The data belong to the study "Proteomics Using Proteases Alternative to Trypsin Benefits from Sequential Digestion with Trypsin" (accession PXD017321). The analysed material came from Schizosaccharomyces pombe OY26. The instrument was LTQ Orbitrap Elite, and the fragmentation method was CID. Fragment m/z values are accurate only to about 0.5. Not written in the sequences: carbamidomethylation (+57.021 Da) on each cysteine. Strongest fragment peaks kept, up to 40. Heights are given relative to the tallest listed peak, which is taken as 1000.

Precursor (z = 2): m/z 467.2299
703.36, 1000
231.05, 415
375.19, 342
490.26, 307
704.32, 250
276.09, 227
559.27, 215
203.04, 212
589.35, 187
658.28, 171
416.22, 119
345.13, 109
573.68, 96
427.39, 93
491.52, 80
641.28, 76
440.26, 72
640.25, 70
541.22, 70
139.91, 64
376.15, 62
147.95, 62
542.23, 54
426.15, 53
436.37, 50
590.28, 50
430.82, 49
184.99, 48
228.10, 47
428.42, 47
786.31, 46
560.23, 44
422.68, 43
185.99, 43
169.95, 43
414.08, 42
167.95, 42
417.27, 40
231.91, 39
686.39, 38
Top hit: TENVDVKE
ID confidence: 0.99
Not ruled out: none
Modifications: none
Precursor error: +0.2 ppm
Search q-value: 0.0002
Protein: GrpE protein homolog, mitochondrial (mge1, O43047)
Position in protein: 48-55
Species: Schizosaccharomyces pombe
Neutral mass: 932.445 Da
Order not fixed by the main ion series: T1-E2
Labelled peaks:
703.36, 1000 [y6+]
231.05, 415 [b2+]
375.19, 342 [y3+]
490.26, 307 [y4+]
704.32, 250 [y6+ M+1]
276.09, 227 [y2+]
559.27, 215 [b5+]
203.04, 212 [a2+]
589.35, 187 [y5+]
658.28, 171 [b6+]
416.22, 119 [a4+]
345.13, 109 [b3+]
573.68, 96 [?]
427.39, 93 [?]
491.52, 80 [?]
641.28, 76 [b6-NH3+]
440.26, 72 [?]
640.25, 70 [b6-H2O+]
541.22, 70 [b5-H2O+]
139.91, 64 [?]
376.15, 62 [y3+ M+1]
147.95, 62 [y1+]
542.23, 54 [?]
426.15, 53 [b4-H2O+]
436.37, 50 [?]
590.28, 50 [y5+ M+1]
430.82, 49 [?]
184.99, 48 [?]
228.10, 47 [?]
428.42, 47 [?]
786.31, 46 [b7+]
560.23, 44 [b5+ M+1]
422.68, 43 [?]
185.99, 43 [?]
169.95, 43 [?]
414.08, 42 [?]
167.95, 42 [?]
417.27, 40 [?]
231.91, 39 [?]
686.39, 38 [y6-NH3+]